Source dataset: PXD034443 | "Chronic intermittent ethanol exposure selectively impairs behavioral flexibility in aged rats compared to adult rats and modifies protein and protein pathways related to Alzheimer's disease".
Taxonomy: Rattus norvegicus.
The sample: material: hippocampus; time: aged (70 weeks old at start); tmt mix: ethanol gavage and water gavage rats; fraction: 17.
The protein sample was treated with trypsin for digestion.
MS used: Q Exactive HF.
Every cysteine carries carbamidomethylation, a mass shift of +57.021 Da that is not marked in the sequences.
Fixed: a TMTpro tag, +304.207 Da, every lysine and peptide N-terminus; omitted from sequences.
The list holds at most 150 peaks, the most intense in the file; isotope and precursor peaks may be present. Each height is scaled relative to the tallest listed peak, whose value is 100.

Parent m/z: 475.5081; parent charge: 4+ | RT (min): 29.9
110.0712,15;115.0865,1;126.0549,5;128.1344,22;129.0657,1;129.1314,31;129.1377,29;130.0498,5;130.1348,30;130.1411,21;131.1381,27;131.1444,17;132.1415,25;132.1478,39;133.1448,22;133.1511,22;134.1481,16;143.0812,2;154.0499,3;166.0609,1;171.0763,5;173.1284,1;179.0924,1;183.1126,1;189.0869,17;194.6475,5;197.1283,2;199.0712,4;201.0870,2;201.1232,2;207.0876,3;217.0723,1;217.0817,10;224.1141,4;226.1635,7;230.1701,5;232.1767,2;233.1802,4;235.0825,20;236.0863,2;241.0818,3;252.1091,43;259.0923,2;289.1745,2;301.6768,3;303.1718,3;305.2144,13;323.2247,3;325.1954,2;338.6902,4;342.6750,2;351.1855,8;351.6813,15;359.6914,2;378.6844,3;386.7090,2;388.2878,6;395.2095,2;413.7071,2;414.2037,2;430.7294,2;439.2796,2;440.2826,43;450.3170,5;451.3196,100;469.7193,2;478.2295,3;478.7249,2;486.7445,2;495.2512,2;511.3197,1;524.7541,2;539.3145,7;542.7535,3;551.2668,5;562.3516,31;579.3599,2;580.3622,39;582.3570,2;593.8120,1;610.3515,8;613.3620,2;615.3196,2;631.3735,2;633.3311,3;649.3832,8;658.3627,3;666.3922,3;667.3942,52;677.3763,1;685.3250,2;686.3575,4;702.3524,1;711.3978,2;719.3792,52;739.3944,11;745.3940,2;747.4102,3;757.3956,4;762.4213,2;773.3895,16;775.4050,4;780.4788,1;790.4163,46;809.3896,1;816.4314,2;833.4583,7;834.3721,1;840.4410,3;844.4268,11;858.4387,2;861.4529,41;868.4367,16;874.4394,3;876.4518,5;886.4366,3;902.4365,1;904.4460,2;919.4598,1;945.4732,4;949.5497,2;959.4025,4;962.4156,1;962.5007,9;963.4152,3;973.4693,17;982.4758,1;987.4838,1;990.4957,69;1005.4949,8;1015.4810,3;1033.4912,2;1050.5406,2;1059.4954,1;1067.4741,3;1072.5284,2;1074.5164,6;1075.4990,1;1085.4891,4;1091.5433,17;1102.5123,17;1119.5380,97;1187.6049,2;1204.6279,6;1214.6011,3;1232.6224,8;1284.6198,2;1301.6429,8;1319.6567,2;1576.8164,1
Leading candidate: NHYAAEEISEK - secure
PTMs: only the fixed ones; Elemental formula: C71[13C]14H133N17[15N]4O27; Theoretical neutral mass: 1898.0031 Da; Error: +0.1 ppm; Intensity explained: 74%; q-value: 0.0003; Observed mass: 1898.003 Da; Order taken from the database: N1-Y3
Explained peaks: y1 = 451.3196, b7 = 1119.5380, b6 = 990.4957, y3 = 667.3942, b3 = 719.3792, b4 = 790.4163, b5 = 861.4529, tag reporter = 132.1478, y2 = 580.3622, tag reporter = 129.1314, y2-H2O = 562.3516, tag reporter = 130.1348, tag reporter = 129.1377, tag reporter = 131.1381, tag reporter = 132.1415, tag reporter = 133.1448, tag reporter = 128.1344, tag reporter = 133.1511, tag reporter = 130.1411, b7-NH3 = 1102.5123, tag reporter = 131.1444, a7 = 1091.5433, SE-CO internal = 189.0869, b6-NH3 = 973.4693, tag reporter = 134.1481, b4-NH3 = 773.3895, H immonium = 110.0712, b3-NH3++ = 351.6813, tag ion = 305.2144, b5-NH3 = 844.4268, SE internal = 217.0817, a6 = 962.5007, y3-H2O = 649.3832, b3-H2O++ = 351.1855, b9-H2O = 1301.6429, b8 = 1232.6224, a5 = 833.4583, y1++ = 226.1635, a8 = 1204.6279, b7-H2O++ = 551.2668, SE-H2O internal = 199.0712, b8-H2O = 1214.6011, EE-H2O internal = 241.0818, EE internal = 259.0923, a4 = 762.4213, b9 = 1319.6567, y3-H2O++ = 325.1954, AE internal = 201.0870, IS internal = 201.1232, b6-H2O++ = 486.7445, AA internal = 143.0812, b4-H2O++ = 386.7090, b3-NH3 = 702.3524, AA-CO internal = 115.0865, IS-H2O internal = 183.1126, IS-CO internal = 173.1284, y4 = 780.4788